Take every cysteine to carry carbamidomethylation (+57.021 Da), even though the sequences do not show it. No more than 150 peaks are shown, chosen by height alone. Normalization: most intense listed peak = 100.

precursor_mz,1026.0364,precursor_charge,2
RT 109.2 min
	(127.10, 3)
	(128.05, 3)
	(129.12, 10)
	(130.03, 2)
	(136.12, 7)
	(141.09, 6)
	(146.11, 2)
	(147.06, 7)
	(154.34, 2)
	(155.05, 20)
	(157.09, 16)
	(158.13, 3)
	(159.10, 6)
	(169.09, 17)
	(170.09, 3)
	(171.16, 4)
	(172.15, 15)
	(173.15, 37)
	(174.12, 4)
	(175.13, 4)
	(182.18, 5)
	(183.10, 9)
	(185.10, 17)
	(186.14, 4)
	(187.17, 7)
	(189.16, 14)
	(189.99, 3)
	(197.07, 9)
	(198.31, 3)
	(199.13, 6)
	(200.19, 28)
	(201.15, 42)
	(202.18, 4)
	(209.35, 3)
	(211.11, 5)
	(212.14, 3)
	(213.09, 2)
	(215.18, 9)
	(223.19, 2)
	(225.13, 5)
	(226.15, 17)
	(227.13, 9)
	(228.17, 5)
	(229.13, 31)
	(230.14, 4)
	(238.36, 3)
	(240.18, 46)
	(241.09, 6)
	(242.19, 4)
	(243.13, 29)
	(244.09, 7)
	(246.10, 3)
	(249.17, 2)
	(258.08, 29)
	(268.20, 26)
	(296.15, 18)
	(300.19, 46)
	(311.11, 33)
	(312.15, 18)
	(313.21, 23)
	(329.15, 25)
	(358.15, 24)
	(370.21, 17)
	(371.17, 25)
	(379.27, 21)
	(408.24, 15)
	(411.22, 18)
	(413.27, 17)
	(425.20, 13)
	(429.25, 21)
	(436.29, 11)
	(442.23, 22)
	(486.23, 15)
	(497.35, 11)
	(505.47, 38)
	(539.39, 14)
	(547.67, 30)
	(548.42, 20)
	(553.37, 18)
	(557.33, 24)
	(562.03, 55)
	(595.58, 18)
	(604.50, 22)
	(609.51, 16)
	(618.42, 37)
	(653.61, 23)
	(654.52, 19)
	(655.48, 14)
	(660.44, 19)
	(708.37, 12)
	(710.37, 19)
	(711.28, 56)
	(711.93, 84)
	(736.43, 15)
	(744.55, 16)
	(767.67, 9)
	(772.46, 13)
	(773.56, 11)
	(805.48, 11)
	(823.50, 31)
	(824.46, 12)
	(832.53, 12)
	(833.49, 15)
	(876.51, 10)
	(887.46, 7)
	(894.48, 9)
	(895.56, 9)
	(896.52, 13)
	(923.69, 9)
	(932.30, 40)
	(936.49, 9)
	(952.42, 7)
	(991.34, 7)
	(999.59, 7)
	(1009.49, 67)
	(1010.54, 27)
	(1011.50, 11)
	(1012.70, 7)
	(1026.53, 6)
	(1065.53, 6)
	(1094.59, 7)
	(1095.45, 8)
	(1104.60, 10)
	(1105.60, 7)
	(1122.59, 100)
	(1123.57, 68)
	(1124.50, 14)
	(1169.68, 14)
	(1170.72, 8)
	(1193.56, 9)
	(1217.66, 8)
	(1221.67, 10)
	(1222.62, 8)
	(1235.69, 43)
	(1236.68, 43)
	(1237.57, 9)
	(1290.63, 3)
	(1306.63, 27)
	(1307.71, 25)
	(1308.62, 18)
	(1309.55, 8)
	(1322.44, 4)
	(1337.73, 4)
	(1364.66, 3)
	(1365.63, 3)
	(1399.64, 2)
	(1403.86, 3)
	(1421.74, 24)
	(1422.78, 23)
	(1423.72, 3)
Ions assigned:
- y2, 189.16
- b2, 201.15
- b3, 300.19
- b7, 736.43
- b8, 823.50
- b9, 894.48
- b10, 1009.49
- b10 2+, 505.47
- b11, 1122.59
- b11 2+, 562.03
- b12, 1235.69
- b12 2+, 618.42
- b13, 1306.63
- b14, 1421.74
- b14 2+, 711.28
- y2-H2O, 171.16
- y4-H2O, 370.21
- y4-NH3, 371.17
- b2-H2O, 183.10
- b8-H2O, 805.48
- b9-H2O, 876.51
- b11-H2O, 1104.60
- b12-H2O, 1217.66
- b14-H2O, 1403.86
- a2, 173.15
- a4, 329.15
- a5, 442.23
- a7, 708.37
- a11, 1094.59
- b8 M+1, 824.46
- b10 M+1, 1010.54
- b11-H2O M+1, 1105.60
- b11 M+1, 1123.57
- b13 M+1, 1307.71
- b14 M+1, 1422.78
Assignment: LSVGIEHSADLLADLEQALG, probability 99%
Elemental formula: C89H147N23O32; Calculated mass: 2050.0582 Da; Neutral mass: 2050.058 Da

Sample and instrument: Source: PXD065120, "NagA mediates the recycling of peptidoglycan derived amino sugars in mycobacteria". Source organism: Mycolicibacterium smegmatis. Sample conditions: material: whole cells; medium: Middlebrook 7H9; time: mid-exponential phase (OD600 0.8); genotype: nagA deletion mutant. Proteins were proteolysed with trypsin. Tandem mass spectra were obtained on Orbitrap Fusion. Fragments were measured at unit resolution, so match them within 0.5 m/z.